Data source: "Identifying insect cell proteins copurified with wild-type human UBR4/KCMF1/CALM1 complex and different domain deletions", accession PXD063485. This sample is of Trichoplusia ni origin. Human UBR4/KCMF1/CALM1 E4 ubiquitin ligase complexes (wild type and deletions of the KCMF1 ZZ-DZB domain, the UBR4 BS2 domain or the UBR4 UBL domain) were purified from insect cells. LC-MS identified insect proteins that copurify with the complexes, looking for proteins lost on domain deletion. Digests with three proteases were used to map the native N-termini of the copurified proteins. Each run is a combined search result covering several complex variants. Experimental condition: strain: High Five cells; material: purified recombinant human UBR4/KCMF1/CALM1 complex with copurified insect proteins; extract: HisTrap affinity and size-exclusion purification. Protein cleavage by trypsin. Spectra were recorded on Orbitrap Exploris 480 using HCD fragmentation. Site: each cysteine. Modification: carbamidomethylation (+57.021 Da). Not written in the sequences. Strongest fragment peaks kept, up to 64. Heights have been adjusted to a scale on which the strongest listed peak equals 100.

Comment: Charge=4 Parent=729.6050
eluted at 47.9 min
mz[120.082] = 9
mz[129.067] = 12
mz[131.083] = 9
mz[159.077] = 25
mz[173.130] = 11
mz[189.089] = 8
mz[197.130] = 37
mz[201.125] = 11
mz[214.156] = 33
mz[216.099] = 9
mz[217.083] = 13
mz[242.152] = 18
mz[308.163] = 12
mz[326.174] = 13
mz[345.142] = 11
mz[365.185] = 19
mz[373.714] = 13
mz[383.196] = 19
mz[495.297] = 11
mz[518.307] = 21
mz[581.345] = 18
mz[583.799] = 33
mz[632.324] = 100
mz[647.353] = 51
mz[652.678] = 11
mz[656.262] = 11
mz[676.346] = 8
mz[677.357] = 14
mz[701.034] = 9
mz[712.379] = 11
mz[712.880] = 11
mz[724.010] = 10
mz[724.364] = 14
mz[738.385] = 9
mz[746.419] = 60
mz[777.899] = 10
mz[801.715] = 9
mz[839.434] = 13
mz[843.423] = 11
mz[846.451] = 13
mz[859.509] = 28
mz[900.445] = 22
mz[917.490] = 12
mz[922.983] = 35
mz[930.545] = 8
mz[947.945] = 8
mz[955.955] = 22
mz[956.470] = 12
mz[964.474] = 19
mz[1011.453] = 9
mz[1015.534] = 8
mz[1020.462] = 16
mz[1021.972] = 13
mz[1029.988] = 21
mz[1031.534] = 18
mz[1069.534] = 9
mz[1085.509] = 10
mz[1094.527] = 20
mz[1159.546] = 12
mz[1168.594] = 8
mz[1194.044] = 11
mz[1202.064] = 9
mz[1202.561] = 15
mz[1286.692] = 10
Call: QLTGLSEQMQNMMHNQNALVETNRK (0.99)
Molecular formula: C118H199N39O41S3; Matched intensity: 52%; Backbone bonds with an ion: 14 of 24; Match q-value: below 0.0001; From protein: Uncharacterized protein LOC113505338 (LOC113505338, A0A7E5WSI6); Position in protein: 495-519; Neutral mass: 2914.391 Da; Order not fixed by the main ion series: Q1-L2, T3-L5, S6-Q8, N15-N17, T22-K25
Ion assignments:
131.08 int. TG-CO
159.08 int. TG
173.13 int. LS-CO
189.09 int. SE-CO
201.13 int. LS
214.16 a2
216.10 int. TN
217.08 int. SE
242.15 b2
326.17 b3-NH3
345.14 int. SEQ
373.71 y6++
383.20 b4-NH3
495.30 b5-H2O
518.31 y4
647.35 y5
712.38 y12++
712.88 y12++ isotope
746.42 y6
777.90 y13++
801.72 y20+++
839.43 b8-H2O
843.42 y14++
859.51 y7
900.45 y15++
930.55 y8
955.96 y16-NH3++
964.47 y16++
1029.99 y17++
1085.51 b19++
1202.06 y20++
1202.56 y20++ isotope
1286.69 y11